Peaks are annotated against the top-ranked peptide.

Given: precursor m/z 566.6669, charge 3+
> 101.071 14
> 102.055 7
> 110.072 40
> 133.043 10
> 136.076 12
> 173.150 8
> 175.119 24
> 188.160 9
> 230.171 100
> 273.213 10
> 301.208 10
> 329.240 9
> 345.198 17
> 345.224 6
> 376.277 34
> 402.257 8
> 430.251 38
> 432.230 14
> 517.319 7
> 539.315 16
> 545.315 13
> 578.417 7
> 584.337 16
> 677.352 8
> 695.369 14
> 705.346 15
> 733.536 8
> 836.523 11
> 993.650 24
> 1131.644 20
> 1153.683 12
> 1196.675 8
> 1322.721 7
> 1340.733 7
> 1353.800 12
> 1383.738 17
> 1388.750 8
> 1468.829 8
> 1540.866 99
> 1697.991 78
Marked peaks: 133.043: imm. C(cam); 136.076: imm. Y; 230.171: cleaved tag; 345.198: b1; 376.277: y1; 432.230: b2; 517.319: a3; 545.315: b3; 677.352: a4; 705.346: b4; 733.536: y2; 993.650: y4; 1153.683: y5; 1322.721: b7; 1353.800: y7; 1697.991: prec
Sequence: (+229.16)-DSLC(+57.02)PYK(+229.16)K(+229.16), probability 99%
Modifications: a TMT 6/10/11-plex tag on the N-terminus, carbamidomethylation on C4, a TMT 6/10/11-plex tag on K7 and a TMT 6/10/11-plex tag on K8; Formula: C68[13C]12H131N14[15N]3O20S; Theoretical neutral mass: 1696.9791 Da; Explained intensity: 47%; Backbone bonds with an ion: 6 of 7; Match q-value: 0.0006; Precursor neutral mass: 1696.979 Da

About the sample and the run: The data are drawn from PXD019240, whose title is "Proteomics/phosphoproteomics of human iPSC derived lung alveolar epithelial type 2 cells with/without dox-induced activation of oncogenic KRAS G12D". Origin (species): Homo sapiens. Conditions of this sample: strain: iPSC line with NKX2-1 GFP and SFTPC tdTomato reporters; material: iPSC-derived alveolar epithelial type 2 cells; genotype: doxycycline-inducible KRAS G12D in AAVS1; extract: whole proteome; tmt mix: doxycycline vs vehicle. Cleavage enzyme: trypsin. The data come from Q Exactive HF-X. These are deconvoluted peaks, so an ion of higher charge, the precursor included, can appear at its 1+ m/z.